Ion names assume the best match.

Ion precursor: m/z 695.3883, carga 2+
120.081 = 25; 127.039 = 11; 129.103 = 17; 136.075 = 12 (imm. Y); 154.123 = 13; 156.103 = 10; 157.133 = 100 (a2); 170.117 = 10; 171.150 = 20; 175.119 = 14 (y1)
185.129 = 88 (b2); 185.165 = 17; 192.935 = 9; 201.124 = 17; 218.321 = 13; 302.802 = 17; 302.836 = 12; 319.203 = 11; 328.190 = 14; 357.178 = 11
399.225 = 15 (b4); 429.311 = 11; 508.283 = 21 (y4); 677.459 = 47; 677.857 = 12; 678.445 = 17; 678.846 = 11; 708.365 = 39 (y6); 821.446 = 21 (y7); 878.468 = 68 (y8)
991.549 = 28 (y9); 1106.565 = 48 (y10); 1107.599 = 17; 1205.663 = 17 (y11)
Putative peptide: ALVDLGLAELGYR
How sure: very high
Modified residues: none
Formula: C63H104N16O19
Calculated mass: 1388.7664 Da
Bond coverage: 8 of 12

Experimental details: Experimental condition: material: conidial surface peptides (trypsin shaving); medium: potato dextrose agar. The protein sample was treated with trypsin for digestion. The instrument was Q Exactive HF.